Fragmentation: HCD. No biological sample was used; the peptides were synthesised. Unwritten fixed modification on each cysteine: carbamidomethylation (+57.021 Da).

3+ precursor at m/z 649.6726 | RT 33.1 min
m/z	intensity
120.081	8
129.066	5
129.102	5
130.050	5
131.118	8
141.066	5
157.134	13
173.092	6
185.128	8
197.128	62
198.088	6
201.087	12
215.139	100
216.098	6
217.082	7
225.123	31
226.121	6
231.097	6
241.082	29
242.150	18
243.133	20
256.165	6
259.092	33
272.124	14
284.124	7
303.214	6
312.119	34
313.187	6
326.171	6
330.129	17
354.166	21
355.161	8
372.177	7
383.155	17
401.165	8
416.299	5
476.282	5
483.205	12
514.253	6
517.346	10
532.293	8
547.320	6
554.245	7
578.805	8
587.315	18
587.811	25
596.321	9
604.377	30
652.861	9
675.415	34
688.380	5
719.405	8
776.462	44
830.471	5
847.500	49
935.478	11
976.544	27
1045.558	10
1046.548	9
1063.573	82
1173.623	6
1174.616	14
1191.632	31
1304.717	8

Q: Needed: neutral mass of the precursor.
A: Applying (m/z − 1.00728) × 3 yields 1945.996 Da.

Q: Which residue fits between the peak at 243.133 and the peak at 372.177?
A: The separation is 129.044, consistent with glutamate (E) at residue mass 129.043.

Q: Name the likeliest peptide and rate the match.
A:
1. ELEEAALQSEATASTLRK	0.99

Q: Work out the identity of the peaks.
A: 129.102 [y1-H2O], 157.134 [int(AL-CO)], 173.092 [int(AT)], 185.128 [int(AL)], 198.088 [int(QS-H2O)], 201.087 [int(EA)], 215.139 [a2], 216.098 [int(QS)], 217.082 [int(SE)], 225.123 [b2-H2O], 231.097 [int(EE-CO)], 241.082 [int(EE-H2O)], 242.150 [int(LQ)], 243.133 [b2], 256.165 [int(AAL)], 259.092 [int(EE)], 272.124 [int(EAA)], 303.214 [y2], 312.119 [int(EEA-H2O)], 313.187 [int(ALQ)], 330.129 [int(EEA)], 354.166 [b3-H2O], 372.177 [b3], 401.165 [int(EEAA)], 416.299 [y3], 483.205 [b4-H2O], 517.346 [y4], 532.293 [y10(2+)], 554.245 [b5-H2O], 587.315 [y11-H2O(2+)], 587.811 [y11-NH3(2+)], 596.321 [y11(2+)], 604.377 [y5], 652.861 [y12(2+)], 675.415 [y6], 688.380 [y13(2+)], 776.462 [y7], 830.471 [y8-NH3], 847.500 [y8], 976.544 [y9], 1045.558 [y10-H2O], 1046.548 [y10-NH3], 1063.573 [y10], 1173.623 [y11-H2O], 1174.616 [y11-NH3], 1191.632 [y11], 1304.717 [y12]

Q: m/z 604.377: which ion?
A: The peak at m/z 604.377 comes from y5, that is, the last 5 residues (STLRK), charge 1+.

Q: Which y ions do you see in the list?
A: y2, y3, y4, y5, y6, y7, y8, y9, y10, y11, y12 and y13.

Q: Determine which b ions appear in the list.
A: b2 and b3.

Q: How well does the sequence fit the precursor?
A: The m/z should be 649.6725 in theory, so the error is +0.2 ppm.